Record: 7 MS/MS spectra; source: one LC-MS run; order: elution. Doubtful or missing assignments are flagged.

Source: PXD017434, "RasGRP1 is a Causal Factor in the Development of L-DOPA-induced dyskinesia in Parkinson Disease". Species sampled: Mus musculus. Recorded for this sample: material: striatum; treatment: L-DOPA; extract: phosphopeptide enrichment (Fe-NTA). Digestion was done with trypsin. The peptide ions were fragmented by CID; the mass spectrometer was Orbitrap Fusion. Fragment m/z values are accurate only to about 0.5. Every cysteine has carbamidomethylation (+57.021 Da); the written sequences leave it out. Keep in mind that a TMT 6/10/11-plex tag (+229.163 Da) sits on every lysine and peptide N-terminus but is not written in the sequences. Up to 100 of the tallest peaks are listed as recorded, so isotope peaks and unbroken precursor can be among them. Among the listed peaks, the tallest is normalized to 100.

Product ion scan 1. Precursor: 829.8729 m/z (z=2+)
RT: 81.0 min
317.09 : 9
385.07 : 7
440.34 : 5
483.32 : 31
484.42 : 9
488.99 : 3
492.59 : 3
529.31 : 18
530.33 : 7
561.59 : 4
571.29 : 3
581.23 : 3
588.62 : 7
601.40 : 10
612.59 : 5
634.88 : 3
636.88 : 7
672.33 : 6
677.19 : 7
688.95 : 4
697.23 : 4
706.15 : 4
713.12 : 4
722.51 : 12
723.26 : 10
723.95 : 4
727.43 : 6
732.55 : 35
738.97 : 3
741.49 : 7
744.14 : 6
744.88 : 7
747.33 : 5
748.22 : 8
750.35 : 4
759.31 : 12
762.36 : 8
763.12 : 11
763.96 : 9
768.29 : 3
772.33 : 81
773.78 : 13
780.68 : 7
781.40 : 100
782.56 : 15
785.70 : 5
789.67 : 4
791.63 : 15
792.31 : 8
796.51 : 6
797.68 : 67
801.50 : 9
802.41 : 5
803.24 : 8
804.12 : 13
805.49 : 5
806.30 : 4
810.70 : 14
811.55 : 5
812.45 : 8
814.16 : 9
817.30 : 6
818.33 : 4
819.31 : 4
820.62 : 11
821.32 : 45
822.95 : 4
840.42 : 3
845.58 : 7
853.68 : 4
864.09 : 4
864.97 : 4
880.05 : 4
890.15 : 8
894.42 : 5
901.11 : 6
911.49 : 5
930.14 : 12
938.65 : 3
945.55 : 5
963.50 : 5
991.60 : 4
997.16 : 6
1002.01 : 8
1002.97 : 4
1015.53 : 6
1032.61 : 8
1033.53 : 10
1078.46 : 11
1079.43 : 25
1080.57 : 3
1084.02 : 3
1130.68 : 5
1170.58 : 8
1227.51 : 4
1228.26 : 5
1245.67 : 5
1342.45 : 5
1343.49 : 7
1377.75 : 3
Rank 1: SPS(ph)PSPTS(ph)PGSLR (75%); SPS(ph)PS(ph)PTSPGSLR (10%)
The fragments leave the site open.
Peaks accounted for under the best match: 797.68 = y7, 821.32 = parent-H2O^2, 483.32 = b3-H3PO4, 529.31 = y5, 1078.46 = y10, 317.09 = b1, 484.42 = b3-H3PO4 M+1, 1032.61 = b8-H3PO4, 530.33 = y5 M+1, 796.51 = y8-H3PO4, 747.33 = b5-H2O, 1342.45 = y12, 894.42 = y8, 945.55 = b7-H2O, 581.23 = b3

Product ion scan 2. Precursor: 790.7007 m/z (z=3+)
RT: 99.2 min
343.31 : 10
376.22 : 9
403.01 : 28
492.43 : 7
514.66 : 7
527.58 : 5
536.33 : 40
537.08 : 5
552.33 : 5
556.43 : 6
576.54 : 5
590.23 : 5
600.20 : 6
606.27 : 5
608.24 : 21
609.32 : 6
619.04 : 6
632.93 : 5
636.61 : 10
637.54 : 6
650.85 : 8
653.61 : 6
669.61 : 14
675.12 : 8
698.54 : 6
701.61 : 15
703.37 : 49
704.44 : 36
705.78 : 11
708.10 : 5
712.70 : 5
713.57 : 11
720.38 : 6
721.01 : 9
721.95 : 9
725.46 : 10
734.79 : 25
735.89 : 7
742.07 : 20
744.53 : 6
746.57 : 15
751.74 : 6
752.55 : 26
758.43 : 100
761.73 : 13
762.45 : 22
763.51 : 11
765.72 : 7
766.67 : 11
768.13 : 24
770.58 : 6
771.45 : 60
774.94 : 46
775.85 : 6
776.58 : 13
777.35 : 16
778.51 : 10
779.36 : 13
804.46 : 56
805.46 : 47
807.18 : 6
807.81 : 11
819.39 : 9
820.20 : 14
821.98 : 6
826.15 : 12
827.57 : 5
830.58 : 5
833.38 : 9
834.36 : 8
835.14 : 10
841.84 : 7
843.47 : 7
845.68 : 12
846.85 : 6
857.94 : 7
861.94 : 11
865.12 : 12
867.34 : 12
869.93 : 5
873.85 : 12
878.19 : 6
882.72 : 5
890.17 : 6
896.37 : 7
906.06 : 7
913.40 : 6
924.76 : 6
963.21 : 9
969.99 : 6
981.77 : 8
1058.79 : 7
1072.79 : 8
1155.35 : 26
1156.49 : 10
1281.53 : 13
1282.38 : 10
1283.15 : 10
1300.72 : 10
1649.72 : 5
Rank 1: SS(ph)S(ph)SSSSGVGSPAVTPTEK (10%); SS(ph)SS(ph)SSSGVGSPAVTPTEK (10%); SSS(ph)SS(ph)SSGVGSPAVTPTEK (10%); SS(ph)SSS(ph)SSGVGSPAVTPTEK (10%); anything else (60%)
The fragments leave the site open.
Peaks accounted for under the best match: 758.43 = parent-H3PO4^3, 804.46 = y5, 703.37 = y4, 774.94 = b14-H2O^2, 536.33 = y8^2, 403.01 = y5^2, 1155.35 = b9, 608.24 = y10^2, 873.85 = b16-H2O^2, 725.46 = b13-H2O^2, 1156.49 = b9 M+1, 376.22 = y1, 721.01 = y13-H2O^2, 807.18 = b5-H2O, 606.27 = y3, 1649.72 = b15-H2O

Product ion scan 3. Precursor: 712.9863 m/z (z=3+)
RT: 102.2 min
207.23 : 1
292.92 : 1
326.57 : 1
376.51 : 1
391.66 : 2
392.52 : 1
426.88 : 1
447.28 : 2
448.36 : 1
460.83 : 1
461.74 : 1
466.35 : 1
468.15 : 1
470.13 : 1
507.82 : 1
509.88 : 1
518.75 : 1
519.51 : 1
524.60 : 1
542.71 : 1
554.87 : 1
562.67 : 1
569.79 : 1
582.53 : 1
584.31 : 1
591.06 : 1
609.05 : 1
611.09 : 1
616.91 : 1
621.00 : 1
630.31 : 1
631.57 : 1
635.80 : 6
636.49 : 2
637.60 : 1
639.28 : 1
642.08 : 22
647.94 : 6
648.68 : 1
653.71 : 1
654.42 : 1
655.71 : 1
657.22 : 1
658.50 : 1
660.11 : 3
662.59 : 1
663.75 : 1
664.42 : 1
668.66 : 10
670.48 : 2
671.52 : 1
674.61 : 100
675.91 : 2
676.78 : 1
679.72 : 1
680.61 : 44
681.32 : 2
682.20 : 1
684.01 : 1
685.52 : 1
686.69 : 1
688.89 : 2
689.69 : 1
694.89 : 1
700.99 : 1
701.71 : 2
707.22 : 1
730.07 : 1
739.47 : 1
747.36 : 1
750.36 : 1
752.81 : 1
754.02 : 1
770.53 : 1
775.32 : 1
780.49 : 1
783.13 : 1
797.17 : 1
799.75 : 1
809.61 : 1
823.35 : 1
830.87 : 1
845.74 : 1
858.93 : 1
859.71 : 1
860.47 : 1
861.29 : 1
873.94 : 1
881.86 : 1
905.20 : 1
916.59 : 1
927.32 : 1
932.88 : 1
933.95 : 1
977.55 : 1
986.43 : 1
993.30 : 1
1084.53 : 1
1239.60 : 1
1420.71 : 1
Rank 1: FYYSS(ph)GSSS(ph)PTHAK (20%); FYYS(ph)SGSSS(ph)PTHAK (15%); FYYSSGS(ph)SS(ph)PTHAK (10%); FYYSSGSS(ph)S(ph)PTHAK (10%); anything else (45%)
The fragments leave the site open.
Peaks accounted for under the best match: 674.61 = y10^2, 680.61 = parent-H3PO4^3, 668.66 = y11-H3PO4^2, 447.28 = y2, 448.36 = y2 M+1

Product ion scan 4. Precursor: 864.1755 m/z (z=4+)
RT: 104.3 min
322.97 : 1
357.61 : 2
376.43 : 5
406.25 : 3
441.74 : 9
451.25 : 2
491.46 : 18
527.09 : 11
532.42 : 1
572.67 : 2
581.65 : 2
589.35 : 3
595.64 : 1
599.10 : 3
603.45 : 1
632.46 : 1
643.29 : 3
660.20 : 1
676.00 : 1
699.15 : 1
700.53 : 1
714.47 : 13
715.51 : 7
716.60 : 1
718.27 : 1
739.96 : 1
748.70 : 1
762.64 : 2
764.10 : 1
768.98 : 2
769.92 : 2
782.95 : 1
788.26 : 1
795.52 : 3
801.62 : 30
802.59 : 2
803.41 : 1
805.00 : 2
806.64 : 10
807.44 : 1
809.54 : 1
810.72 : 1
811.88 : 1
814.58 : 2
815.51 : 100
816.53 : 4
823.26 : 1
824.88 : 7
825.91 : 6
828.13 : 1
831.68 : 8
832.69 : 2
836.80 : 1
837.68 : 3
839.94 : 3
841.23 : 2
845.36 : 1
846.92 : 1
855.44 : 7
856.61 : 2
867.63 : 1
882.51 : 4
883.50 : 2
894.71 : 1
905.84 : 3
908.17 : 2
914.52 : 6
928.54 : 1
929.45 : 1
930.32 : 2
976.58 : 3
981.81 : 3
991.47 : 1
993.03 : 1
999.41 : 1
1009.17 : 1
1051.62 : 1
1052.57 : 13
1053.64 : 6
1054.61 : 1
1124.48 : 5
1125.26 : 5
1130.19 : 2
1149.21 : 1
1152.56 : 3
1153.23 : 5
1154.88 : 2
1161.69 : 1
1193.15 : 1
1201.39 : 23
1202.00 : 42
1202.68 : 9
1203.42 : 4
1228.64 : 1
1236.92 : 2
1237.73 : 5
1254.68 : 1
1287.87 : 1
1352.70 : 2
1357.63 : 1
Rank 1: AEAAAAPAVAPGPAQPGHVS(ph)PTPATTS(ph)PGEK (60%); AEAAAAPAVAPGPAQPGHVSPT(ph)PATTS(ph)PGEK (25%); anything else (15%)
The fragments leave the site open.
Peaks accounted for under the best match: 1202.00 = y21^2, 801.62 = y21^3, 491.46 = b9^2, 714.47 = b6, 1052.57 = b10, 527.09 = b10^2, 441.74 = b8^2, 715.51 = b6 M+1, 1053.64 = b10 M+1, 376.43 = y1, 1124.48 = y19^2, 882.51 = b8, 643.29 = b5, 976.58 = y16^2, 1152.56 = y21-H3PO4^2, 883.50 = b8 M+1

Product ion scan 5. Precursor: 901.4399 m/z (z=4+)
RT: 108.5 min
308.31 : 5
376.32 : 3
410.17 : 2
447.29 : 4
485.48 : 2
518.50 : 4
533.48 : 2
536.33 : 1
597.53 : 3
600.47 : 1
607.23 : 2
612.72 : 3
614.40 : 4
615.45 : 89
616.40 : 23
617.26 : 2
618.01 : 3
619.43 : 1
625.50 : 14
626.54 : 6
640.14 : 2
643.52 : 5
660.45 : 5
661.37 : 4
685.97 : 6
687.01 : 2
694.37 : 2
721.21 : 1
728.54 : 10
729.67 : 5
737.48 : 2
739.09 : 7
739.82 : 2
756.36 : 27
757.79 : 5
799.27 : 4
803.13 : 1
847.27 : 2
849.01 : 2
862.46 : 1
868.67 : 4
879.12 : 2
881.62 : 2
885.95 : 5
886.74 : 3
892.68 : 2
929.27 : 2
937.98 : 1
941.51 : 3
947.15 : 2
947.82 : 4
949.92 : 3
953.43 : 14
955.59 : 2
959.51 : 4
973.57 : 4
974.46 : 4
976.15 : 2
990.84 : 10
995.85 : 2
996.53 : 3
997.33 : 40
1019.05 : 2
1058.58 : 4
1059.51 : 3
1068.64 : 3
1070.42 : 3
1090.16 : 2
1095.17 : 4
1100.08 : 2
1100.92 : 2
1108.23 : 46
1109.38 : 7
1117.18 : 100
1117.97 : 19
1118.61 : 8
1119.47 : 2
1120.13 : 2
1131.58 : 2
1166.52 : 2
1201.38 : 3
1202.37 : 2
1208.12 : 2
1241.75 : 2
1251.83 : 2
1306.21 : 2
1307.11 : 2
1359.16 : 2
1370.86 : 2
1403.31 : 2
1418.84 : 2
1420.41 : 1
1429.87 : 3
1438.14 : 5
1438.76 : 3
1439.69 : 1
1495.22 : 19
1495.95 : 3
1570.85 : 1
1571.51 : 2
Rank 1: SAT(ph)PATDGRAT(ph)PATEESTVPATQSSALPAAK (55%); S(ph)ATPATDGRAT(ph)PATEESTVPATQSSALPAAK (15%); SAT(ph)PATDGRATPATEES(ph)TVPATQSSALPAAK (10%); anything else (20%)
The fragments leave the site open.
Peaks accounted for under the best match: 1117.18 = b19^2, 615.45 = y4, 1108.23 = b19-H2O^2, 616.40 = y4 M+1, 953.43 = b7, 728.54 = y5, 685.97 = y12^2, 1438.14 = b26^2, 729.67 = y5 M+1, 308.31 = y4^2, 518.50 = y3, 447.29 = y2, 376.32 = y1

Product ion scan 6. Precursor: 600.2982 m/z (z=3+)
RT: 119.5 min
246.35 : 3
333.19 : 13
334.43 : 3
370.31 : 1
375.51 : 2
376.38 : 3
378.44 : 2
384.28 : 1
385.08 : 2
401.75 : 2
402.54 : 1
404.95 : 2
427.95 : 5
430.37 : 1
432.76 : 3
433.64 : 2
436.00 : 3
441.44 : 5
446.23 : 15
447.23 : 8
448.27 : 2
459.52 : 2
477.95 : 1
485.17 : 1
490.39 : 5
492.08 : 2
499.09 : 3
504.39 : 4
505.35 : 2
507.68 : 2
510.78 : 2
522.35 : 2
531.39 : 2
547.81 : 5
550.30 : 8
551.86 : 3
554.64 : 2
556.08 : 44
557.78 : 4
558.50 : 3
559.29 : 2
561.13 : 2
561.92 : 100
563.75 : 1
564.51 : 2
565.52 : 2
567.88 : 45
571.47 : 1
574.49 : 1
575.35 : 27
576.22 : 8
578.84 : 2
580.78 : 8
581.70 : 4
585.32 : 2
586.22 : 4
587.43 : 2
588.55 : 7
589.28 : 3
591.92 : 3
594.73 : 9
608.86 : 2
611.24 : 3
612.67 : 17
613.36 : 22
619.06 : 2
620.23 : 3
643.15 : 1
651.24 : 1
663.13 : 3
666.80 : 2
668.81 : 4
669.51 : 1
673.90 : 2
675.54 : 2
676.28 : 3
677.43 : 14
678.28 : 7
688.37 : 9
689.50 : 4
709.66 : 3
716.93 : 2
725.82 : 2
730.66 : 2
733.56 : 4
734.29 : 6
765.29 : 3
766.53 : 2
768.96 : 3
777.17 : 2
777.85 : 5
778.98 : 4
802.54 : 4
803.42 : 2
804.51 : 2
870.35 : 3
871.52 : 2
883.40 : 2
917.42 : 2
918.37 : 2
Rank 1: SLSS(ph)PTDNLELSAR (65%); SLS(ph)SPTDNLELSAR (20%); SLSSPT(ph)DNLELSAR (10%)
The fragments leave the site open.
Peaks accounted for under the best match: 567.88 = parent-H3PO4^3, 556.08 = b8^2, 575.35 = y5, 612.67 = b9^2, 446.23 = y4, 677.43 = b10^2, 333.19 = y3, 594.73 = parent-H2O^3, 688.37 = y6, 576.22 = y5 M+1, 802.54 = y7, 689.50 = y6 M+1, 401.75 = y7^2, 803.42 = y7 M+1

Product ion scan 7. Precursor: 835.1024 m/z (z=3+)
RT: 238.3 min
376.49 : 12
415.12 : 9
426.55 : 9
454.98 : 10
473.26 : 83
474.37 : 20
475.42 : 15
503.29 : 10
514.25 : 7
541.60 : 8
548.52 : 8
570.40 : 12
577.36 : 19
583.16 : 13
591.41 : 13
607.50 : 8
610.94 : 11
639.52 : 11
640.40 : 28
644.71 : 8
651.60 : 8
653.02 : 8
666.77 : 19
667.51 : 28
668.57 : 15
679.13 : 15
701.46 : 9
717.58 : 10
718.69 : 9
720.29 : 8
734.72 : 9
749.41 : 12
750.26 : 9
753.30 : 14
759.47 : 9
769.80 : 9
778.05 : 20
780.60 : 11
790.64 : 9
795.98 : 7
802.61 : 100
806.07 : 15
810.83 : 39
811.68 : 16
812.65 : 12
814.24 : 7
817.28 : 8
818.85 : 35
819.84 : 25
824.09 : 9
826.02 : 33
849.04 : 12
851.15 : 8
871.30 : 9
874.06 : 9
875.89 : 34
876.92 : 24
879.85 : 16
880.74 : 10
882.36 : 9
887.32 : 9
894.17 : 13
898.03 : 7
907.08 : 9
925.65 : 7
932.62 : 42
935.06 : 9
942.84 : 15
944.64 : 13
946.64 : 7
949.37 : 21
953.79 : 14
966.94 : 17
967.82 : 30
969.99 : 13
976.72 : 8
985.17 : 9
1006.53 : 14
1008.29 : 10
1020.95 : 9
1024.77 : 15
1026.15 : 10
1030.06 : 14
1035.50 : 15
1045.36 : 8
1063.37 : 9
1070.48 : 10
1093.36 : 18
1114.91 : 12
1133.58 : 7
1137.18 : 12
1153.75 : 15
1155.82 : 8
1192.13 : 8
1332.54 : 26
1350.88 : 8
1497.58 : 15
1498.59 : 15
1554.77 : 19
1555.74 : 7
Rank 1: LPS(ph)ISDLDSIFGPVLS(ph)PK (80%); LPSIS(ph)DLDSIFGPVLS(ph)PK (15%)
The fragments leave the site open.
Peaks accounted for under the best match: 802.61 = parent-H3PO4^3, 473.26 = y2, 932.62 = b15^2, 875.89 = b14^2, 640.40 = y3, 949.37 = y6 or y15^2, 778.05 = b12^2, 474.37 = y2 M+1, 1554.77 = b12, 577.36 = y8^2, 966.94 = b16-H3PO4^2, 1035.50 = b7, 753.30 = y4, 1006.53 = y7, 749.41 = b11^2, 570.40 = b9-H3PO4^2, 849.04 = y13^2, 720.29 = b4, 1555.74 = b12 M+1